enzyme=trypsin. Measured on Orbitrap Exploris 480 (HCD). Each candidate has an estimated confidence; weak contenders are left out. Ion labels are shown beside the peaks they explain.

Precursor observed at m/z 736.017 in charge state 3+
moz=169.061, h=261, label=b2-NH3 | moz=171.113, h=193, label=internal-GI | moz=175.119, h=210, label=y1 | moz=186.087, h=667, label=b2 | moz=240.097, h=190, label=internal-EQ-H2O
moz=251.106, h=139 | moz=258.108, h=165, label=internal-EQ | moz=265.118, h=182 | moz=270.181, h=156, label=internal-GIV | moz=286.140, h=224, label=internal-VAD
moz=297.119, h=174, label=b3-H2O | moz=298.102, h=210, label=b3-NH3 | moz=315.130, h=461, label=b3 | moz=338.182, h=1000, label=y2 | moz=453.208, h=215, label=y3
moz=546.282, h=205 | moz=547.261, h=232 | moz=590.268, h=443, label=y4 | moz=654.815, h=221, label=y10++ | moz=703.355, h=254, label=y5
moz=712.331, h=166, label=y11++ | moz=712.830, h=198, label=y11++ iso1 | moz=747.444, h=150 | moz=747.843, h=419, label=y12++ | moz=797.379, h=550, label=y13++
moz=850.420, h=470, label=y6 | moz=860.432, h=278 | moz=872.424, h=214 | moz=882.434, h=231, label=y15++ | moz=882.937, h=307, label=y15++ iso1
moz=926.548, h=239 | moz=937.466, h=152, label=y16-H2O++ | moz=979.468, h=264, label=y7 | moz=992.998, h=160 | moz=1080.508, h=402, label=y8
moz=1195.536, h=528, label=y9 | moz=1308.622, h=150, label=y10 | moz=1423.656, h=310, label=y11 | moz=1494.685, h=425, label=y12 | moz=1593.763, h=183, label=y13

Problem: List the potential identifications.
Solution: ANEQGIVADLDTEFLHDYR (99%)

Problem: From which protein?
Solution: CHAD domain containing protein (Pden_0072, A1AY45), residues 221 to 239.

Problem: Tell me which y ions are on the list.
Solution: y1, y2, y3, y4, y5, y6, y7, y8, y9, y10, y11, y12, y13 and y15.

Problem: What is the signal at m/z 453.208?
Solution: The annotation at m/z 453.208 is y3, which stands for the last 3 residues (DYR), charge 1+.